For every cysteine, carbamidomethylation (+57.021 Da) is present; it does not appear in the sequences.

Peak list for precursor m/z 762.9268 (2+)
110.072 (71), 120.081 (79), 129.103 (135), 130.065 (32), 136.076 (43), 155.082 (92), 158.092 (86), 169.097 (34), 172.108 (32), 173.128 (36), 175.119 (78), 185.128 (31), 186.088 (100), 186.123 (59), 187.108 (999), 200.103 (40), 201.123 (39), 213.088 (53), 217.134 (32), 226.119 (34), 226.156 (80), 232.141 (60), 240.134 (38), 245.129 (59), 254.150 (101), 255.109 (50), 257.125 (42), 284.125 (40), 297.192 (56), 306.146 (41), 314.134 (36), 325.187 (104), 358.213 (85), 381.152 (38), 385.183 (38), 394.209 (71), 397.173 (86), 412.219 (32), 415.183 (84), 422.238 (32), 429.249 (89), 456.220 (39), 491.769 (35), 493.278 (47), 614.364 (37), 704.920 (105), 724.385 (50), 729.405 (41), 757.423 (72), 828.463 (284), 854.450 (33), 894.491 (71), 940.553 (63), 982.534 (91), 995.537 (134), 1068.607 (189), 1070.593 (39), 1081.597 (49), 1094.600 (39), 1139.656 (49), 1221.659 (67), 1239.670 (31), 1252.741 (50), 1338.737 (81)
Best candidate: VN(deam)GKPFLAPGVASVPA 0.75 or anything else 0.25
Precursor neutral mass: 1523.839 Da
Ion assignments:
  187.108 y2
  757.423 b7
  828.463 b8
  982.534 b10
  491.769 b10²⁺
  1081.597 b11
  1239.670 b13
  1338.737 b14
  169.097 y2-H2O
  1221.659 b13-H2O
  226.119 int. APG
  254.150 int. PGV
  325.187 int. APGV
  358.213 int. PFL
  412.219 int. PGVAS
  429.249 int. PFLA
  120.081 F immonium

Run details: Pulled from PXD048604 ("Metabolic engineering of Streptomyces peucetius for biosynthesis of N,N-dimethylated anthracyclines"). Organism: Streptomyces peucetius subsp. caesius. The protease used was trypsin. Instrument: Q Exactive HF (fragmentation by HCD).